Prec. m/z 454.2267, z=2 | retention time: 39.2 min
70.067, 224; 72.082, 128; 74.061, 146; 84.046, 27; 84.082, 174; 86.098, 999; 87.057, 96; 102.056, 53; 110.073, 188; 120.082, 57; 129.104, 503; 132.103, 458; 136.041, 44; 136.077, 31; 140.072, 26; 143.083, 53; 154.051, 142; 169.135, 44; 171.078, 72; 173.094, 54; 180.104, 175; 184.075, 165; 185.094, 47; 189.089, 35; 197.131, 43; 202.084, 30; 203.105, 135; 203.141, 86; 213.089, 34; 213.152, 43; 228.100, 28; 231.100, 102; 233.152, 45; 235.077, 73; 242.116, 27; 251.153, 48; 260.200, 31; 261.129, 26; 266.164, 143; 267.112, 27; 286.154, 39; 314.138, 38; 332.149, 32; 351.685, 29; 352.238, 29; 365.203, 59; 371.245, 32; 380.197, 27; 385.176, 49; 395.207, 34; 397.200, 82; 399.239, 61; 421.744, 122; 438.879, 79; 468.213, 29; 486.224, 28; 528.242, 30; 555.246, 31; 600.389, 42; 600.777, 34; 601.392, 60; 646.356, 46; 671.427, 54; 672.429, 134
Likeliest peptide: TETATSNAL (confidence 98%)
Mods: none; Formula: C36H62N10O17; Calculated monoisotopic mass: 906.4294 Da; Error: +10.4 ppm; Backbone bonds with an ion: 4 of 8; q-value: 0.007; From protein: Probable helicase with zinc finger domain (HELZ, P42694); Position in protein: 142-150; Taxon: Homo sapiens
Identified fragments: immonium L/I at 86.098, y1 at 132.103, a1 at 74.061, a2 at 203.105, b2 at 231.100, immonium N at 87.057, y2 at 203.141, immonium E at 102.056, b4-H2O at 385.176, b3-H2O at 314.138, b2-H2O at 213.089, b3 at 332.149, b5-H2O at 486.224, immonium E-H2O at 84.046

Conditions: The sample originates from Homo sapiens. HLA-I complexes immunoprecipitated with cross-linked W6/32 antibody from 10^8 cells, C18 desalting, iRT spike-in; Easy-nLC 1200 with 450 mm C18 column, 120 min gradient, Q Exactive HF-X, DDA Top20 and DIA. The sample: strain: HAP1; material: cultured cells; extract: HLA class I immunopeptides (W6/32 immunoprecipitation). The peptides under study were measured in the absence of a protease digestion step. Method used for fragmentation: HCD.